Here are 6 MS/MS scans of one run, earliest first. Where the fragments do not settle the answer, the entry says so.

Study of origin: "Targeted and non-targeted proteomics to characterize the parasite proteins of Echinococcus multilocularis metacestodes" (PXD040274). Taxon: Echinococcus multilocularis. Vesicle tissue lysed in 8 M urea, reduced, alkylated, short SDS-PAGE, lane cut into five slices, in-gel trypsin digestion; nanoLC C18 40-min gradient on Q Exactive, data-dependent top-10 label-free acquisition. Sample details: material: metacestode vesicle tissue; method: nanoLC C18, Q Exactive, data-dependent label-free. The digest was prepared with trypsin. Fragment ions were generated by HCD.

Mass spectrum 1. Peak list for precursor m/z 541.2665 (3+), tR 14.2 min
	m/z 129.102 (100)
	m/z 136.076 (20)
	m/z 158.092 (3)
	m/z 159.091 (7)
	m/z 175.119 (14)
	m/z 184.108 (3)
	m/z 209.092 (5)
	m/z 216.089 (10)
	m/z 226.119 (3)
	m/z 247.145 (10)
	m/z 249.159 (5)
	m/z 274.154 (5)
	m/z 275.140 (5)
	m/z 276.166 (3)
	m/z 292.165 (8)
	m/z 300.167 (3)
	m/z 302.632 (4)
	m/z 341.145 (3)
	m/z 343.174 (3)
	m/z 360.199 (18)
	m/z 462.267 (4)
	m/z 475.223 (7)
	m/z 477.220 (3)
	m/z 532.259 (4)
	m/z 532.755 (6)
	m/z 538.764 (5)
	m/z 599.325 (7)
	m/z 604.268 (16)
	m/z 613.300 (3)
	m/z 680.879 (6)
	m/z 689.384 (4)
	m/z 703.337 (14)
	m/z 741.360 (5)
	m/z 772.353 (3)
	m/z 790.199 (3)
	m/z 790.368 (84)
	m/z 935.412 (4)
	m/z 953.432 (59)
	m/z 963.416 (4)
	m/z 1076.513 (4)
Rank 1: KDNWPENHHSTVR with an M+2 precursor
Confidence: moderate, 80%
Peak identities:
	m/z 129.102 (100) <?>
	m/z 136.076 (20) <?>
	m/z 158.092 (3) <y(1)-NH3+>
	m/z 159.091 (7) <imm. W>
	m/z 175.119 (14) <y(1)+>
	m/z 184.108 (3) <?>
	m/z 209.092 (5) <?>
	m/z 216.089 (10) <?>
	m/z 226.119 (3) <b(2)-H2O+>
	m/z 247.145 (10) <?>
	m/z 249.159 (5) <?>
	m/z 274.154 (5) <?>
	m/z 275.140 (5) <?>
	m/z 276.166 (3) <?>
	m/z 292.165 (8) <?>
	m/z 300.167 (3) <y(5)++>
	m/z 302.632 (4) <?>
	m/z 341.145 (3) <b(3)-NH3+>
	m/z 343.174 (3) <?>
	m/z 360.199 (18) <?>
	m/z 462.267 (4) <y(4)+>
	m/z 475.223 (7) <?>
	m/z 477.220 (3) <?>
	m/z 532.259 (4) <?>
	m/z 532.755 (6) <?>
	m/z 538.764 (5) <y(9)++>
	m/z 599.325 (7) <y(5)+>
	m/z 604.268 (16) <?>
	m/z 613.300 (3) <?>
	m/z 680.879 (6) <?>
	m/z 689.384 (4) <?>
	m/z 703.337 (14) <?>
	m/z 741.360 (5) <?>
	m/z 772.353 (3) <?>
	m/z 790.199 (3) <?>
	m/z 790.368 (84) <?>
	m/z 935.412 (4) <?>
	m/z 953.432 (59) <?>
	m/z 963.416 (4) <?>
	m/z 1076.513 (4) <y(9)+>

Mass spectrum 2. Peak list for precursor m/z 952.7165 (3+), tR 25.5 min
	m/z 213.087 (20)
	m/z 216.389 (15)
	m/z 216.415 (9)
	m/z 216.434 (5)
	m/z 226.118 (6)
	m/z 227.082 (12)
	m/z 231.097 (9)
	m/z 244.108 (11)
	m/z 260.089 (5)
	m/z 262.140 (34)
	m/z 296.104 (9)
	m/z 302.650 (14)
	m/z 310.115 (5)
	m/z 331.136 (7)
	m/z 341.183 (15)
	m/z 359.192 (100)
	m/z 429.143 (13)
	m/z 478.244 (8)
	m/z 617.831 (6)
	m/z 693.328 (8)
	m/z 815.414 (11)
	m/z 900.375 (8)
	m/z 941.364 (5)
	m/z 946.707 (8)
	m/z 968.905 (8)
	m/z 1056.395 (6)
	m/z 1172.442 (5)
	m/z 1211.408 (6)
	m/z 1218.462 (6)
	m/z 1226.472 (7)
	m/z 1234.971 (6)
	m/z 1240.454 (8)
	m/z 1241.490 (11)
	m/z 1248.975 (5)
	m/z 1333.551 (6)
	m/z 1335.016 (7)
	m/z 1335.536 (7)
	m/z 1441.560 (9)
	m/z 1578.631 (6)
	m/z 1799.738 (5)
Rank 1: WGSDANC[+57.0215]QHGDFFNC[+57.0215]EDRYHPDK with an M+1 precursor
Confidence: strong, 90%
Backbone bonds with an ion: 9 of 22; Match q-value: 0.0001
Peak identities:
	m/z 213.087 (20) <int(PD)>
	m/z 216.389 (15) <?>
	m/z 216.415 (9) <?>
	m/z 216.434 (5) <?>
	m/z 226.118 (6) <?>
	m/z 227.082 (12) <?>
	m/z 231.097 (9) <?>
	m/z 244.108 (11) <b(2)+>
	m/z 260.089 (5) <int(GSD)>
	m/z 262.140 (34) <y(2)+>
	m/z 296.104 (9) <?>
	m/z 302.650 (14) <?>
	m/z 310.115 (5) <int(HGD)>
	m/z 331.136 (7) <b(3)+>
	m/z 341.183 (15) <y(3)-H2O+>
	m/z 359.192 (100) <y(3)+>
	m/z 429.143 (13) <?>
	m/z 478.244 (8) <y(4)-H2O+>
	m/z 617.831 (6) <?>
	m/z 693.328 (8) <?>
	m/z 815.414 (11) <y(6)+>
	m/z 900.375 (8) <y(14)++>
	m/z 941.364 (5) <?>
	m/z 946.707 (8) <p-NH3+++>
	m/z 968.905 (8) <y(15)++>
	m/z 1056.395 (6) <b(9)+>
	m/z 1172.442 (5) <?>
	m/z 1211.408 (6) <b(11)-NH3+>
	m/z 1218.462 (6) <?>
	m/z 1226.472 (7) <?>
	m/z 1234.971 (6) <?>
	m/z 1240.454 (8) <b(20)-NH3++>
	m/z 1241.490 (11) <?>
	m/z 1248.975 (5) <b(20)++>
	m/z 1333.551 (6) <y(10)+>
	m/z 1335.016 (7) <y(22)++>
	m/z 1335.536 (7) <?>
	m/z 1441.560 (9) <?>
	m/z 1578.631 (6) <?>
	m/z 1799.738 (5) <y(14)+>

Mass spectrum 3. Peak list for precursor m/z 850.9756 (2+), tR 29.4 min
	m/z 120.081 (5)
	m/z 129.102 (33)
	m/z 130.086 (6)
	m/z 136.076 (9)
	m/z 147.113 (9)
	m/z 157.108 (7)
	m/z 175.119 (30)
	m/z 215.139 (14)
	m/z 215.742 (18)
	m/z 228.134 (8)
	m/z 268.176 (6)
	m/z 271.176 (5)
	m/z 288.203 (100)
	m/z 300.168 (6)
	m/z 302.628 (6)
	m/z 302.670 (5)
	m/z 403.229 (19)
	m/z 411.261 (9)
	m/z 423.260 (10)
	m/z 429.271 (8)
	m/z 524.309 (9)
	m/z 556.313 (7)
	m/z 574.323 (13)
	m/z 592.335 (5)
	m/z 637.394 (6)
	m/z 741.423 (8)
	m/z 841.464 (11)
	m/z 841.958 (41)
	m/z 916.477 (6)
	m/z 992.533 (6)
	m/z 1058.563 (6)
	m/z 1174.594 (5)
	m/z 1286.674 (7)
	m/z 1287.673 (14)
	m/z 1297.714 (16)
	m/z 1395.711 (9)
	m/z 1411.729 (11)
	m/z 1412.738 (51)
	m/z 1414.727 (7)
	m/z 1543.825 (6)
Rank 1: RKQPVTMLNIDDLR with an M+2 precursor
Confidence: strong, 90%
Backbone bonds with an ion: 6 of 13; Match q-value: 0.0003
Peak identities:
	m/z 120.081 (5) <?>
	m/z 129.102 (33) <?>
	m/z 130.086 (6) <?>
	m/z 136.076 (9) <?>
	m/z 147.113 (9) <?>
	m/z 157.108 (7) <y(1)-H2O+>
	m/z 175.119 (30) <y(1)+>
	m/z 215.139 (14) <?>
	m/z 215.742 (18) <?>
	m/z 228.134 (8) <?>
	m/z 268.176 (6) <b(2)-NH3+>
	m/z 271.176 (5) <y(2)-NH3+>
	m/z 288.203 (100) <y(2)+>
	m/z 300.168 (6) <?>
	m/z 302.628 (6) <?>
	m/z 302.670 (5) <?>
	m/z 403.229 (19) <y(3)+>
	m/z 411.261 (9) <?>
	m/z 423.260 (10) <?>
	m/z 429.271 (8) <?>
	m/z 524.309 (9) <?>
	m/z 556.313 (7) <?>
	m/z 574.323 (13) <?>
	m/z 592.335 (5) <?>
	m/z 637.394 (6) <?>
	m/z 741.423 (8) <?>
	m/z 841.464 (11) <b(7)+>
	m/z 841.958 (41) <?>
	m/z 916.477 (6) <?>
	m/z 992.533 (6) <?>
	m/z 1058.563 (6) <?>
	m/z 1174.594 (5) <?>
	m/z 1286.674 (7) <y(11)+>
	m/z 1287.673 (14) <y(11)+ isotope>
	m/z 1297.714 (16) <?>
	m/z 1395.711 (9) <?>
	m/z 1411.729 (11) <b(12)+>
	m/z 1412.738 (51) <b(12)+ isotope>
	m/z 1414.727 (7) <y(12)+>
	m/z 1543.825 (6) <?>

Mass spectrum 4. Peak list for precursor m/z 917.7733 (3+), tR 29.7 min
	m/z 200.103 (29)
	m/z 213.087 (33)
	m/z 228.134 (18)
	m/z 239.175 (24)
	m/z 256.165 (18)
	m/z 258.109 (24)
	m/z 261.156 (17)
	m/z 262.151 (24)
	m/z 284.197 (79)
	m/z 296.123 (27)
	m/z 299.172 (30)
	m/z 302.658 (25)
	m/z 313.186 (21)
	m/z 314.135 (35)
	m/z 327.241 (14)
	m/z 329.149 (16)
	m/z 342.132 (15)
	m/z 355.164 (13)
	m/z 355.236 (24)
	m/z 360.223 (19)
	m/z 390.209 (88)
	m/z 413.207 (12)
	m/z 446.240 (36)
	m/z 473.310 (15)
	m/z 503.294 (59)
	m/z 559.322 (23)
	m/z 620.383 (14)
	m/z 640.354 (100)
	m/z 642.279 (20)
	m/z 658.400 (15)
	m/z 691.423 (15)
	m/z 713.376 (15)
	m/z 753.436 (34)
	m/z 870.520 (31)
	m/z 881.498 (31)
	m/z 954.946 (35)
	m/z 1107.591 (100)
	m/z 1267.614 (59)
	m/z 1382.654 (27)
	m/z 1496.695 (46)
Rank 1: VALAQETEPDTVNDC[+57.0215]PEQIHLGASR with an M+1 precursor
Confidence: very strong, 98%
Backbone bonds with an ion: 14 of 24; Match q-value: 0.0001
Peak identities:
	m/z 200.103 (29) <int(AQ)>
	m/z 213.087 (33) <int(PD)>
	m/z 228.134 (18) <?>
	m/z 239.175 (24) <?>
	m/z 256.165 (18) <int(ALA)>
	m/z 258.109 (24) <int(QE)>
	m/z 261.156 (17) <?>
	m/z 262.151 (24) <y(2)+>
	m/z 284.197 (79) <b(3)+>
	m/z 296.123 (27) <int(PDT-H2O)>
	m/z 299.172 (30) <?>
	m/z 302.658 (25) <?>
	m/z 313.186 (21) <int(LAQ)>
	m/z 314.135 (35) <int(PDT)>
	m/z 327.241 (14) <a(4)+>
	m/z 329.149 (16) <int(AQE)>
	m/z 342.132 (15) <int(EPD)>
	m/z 355.164 (13) <int(PEQ)>
	m/z 355.236 (24) <b(4)+>
	m/z 360.223 (19) <?>
	m/z 390.209 (88) <y(4)+>
	m/z 413.207 (12) <?>
	m/z 446.240 (36) <?>
	m/z 473.310 (15) <?>
	m/z 503.294 (59) <y(5)+>
	m/z 559.322 (23) <?>
	m/z 620.383 (14) <?>
	m/z 640.354 (100) <y(6)+>
	m/z 642.279 (20) <?>
	m/z 658.400 (15) <?>
	m/z 691.423 (15) <?>
	m/z 713.376 (15) <b(7)+>
	m/z 753.436 (34) <y(7)+>
	m/z 870.520 (31) <?>
	m/z 881.498 (31) <y(8)+>
	m/z 954.946 (35) <y(17)++>
	m/z 1107.591 (100) <y(10)+>
	m/z 1267.614 (59) <y(11)+>
	m/z 1382.654 (27) <y(12)+>
	m/z 1496.695 (46) <y(13)+>

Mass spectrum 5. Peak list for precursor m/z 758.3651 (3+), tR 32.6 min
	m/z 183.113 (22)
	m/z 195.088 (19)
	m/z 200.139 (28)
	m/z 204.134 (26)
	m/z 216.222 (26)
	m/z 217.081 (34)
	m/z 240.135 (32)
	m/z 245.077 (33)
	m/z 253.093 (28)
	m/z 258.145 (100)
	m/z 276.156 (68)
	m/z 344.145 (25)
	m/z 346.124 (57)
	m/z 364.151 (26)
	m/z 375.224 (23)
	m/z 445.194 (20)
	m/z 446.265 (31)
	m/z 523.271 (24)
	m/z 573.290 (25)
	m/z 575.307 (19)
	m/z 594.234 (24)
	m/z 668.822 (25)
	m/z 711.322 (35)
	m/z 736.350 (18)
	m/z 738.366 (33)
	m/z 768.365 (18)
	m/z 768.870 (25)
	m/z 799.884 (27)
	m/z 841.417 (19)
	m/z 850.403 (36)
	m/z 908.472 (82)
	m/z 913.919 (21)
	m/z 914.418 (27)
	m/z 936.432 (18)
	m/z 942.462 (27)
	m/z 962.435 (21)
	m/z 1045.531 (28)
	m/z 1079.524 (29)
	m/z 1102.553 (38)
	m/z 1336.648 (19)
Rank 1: KTDEVYAESFGHGLYEAVEK with an M+1 precursor
Confidence: very strong, 99%
Backbone bonds with an ion: 12 of 19; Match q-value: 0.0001
Peak identities:
	m/z 183.113 (22) <?>
	m/z 195.088 (19) <int(GH)>
	m/z 200.139 (28) <?>
	m/z 204.134 (26) <?>
	m/z 216.222 (26) <?>
	m/z 217.081 (34) <int(TD)>
	m/z 240.135 (32) <?>
	m/z 245.077 (33) <int(DE)>
	m/z 253.093 (28) <?>
	m/z 258.145 (100) <y(2)-H2O+>
	m/z 276.156 (68) <y(2)+>
	m/z 344.145 (25) <int(DEV)>
	m/z 346.124 (57) <int(TDE)>
	m/z 364.151 (26) <int(YAE)>
	m/z 375.224 (23) <y(3)+>
	m/z 445.194 (20) <int(TDEV)>
	m/z 446.265 (31) <y(4)+>
	m/z 523.271 (24) <y(9)++>
	m/z 573.290 (25) <b(5)+>
	m/z 575.307 (19) <y(5)+>
	m/z 594.234 (24) <?>
	m/z 668.822 (25) <?>
	m/z 711.322 (35) <b(13)++>
	m/z 736.350 (18) <b(6)+>
	m/z 738.366 (33) <y(6)+>
	m/z 768.365 (18) <?>
	m/z 768.870 (25) <y(14)++>
	m/z 799.884 (27) <?>
	m/z 841.417 (19) <?>
	m/z 850.403 (36) <y(15)++>
	m/z 908.472 (82) <y(8)+>
	m/z 913.919 (21) <b(16)++>
	m/z 914.418 (27) <b(16)++ isotope>
	m/z 936.432 (18) <b(8)+>
	m/z 942.462 (27) <?>
	m/z 962.435 (21) <?>
	m/z 1045.531 (28) <y(9)+>
	m/z 1079.524 (29) <?>
	m/z 1102.553 (38) <y(10)+>
	m/z 1336.648 (19) <y(12)+>

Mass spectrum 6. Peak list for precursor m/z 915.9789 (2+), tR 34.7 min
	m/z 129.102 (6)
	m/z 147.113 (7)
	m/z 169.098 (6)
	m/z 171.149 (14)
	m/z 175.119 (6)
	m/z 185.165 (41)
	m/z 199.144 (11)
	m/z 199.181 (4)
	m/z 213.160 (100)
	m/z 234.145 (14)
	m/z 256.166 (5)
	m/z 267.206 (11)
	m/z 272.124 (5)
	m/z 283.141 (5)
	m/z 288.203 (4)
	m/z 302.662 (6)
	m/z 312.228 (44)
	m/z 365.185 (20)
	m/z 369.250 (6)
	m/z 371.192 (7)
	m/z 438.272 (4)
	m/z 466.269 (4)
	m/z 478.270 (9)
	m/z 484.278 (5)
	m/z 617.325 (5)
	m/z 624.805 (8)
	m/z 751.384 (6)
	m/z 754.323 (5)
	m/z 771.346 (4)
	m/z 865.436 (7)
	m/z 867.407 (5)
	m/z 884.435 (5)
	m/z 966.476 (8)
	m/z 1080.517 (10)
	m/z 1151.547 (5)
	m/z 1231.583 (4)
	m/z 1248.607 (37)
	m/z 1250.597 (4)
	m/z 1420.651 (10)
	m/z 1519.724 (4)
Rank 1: VLVVGN[+0.9840]PANTNC[+57.0215]LIMSK
Confidence: strong, 95%
Backbone bonds with an ion: 12 of 16; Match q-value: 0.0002
Peak identities:
	m/z 129.102 (6) <y(1)-H2O+>
	m/z 147.113 (7) <y(1)+>
	m/z 169.098 (6) <int(PA)>
	m/z 171.149 (14) <int(VV-CO)>
	m/z 175.119 (6) <?>
	m/z 185.165 (41) <a(2)+>
	m/z 199.144 (11) <int(VV)>
	m/z 199.181 (4) <?>
	m/z 213.160 (100) <b(2)+>
	m/z 234.145 (14) <y(2)+>
	m/z 256.166 (5) <int(VVG)>
	m/z 267.206 (11) <?>
	m/z 272.124 (5) <int(VGN[+0.9840])>
	m/z 283.141 (5) <int(PAN)>
	m/z 288.203 (4) <?>
	m/z 302.662 (6) <?>
	m/z 312.228 (44) <b(3)+>
	m/z 365.185 (20) <y(3)+>
	m/z 369.250 (6) <int(LVVG)>
	m/z 371.192 (7) <int(VVGN[+0.9840])>
	m/z 438.272 (4) <?>
	m/z 466.269 (4) <?>
	m/z 478.270 (9) <y(4)+>
	m/z 484.278 (5) <?>
	m/z 617.325 (5) <?>
	m/z 624.805 (8) <y(11)++>
	m/z 751.384 (6) <y(6)+>
	m/z 754.323 (5) <?>
	m/z 771.346 (4) <?>
	m/z 865.436 (7) <?>
	m/z 867.407 (5) <?>
	m/z 884.435 (5) <?>
	m/z 966.476 (8) <y(8)+>
	m/z 1080.517 (10) <y(9)+>
	m/z 1151.547 (5) <y(10)+>
	m/z 1231.583 (4) <y(11)-NH3+>
	m/z 1248.607 (37) <y(11)+>
	m/z 1250.597 (4) <?>
	m/z 1420.651 (10) <y(13)+>
	m/z 1519.724 (4) <y(14)+>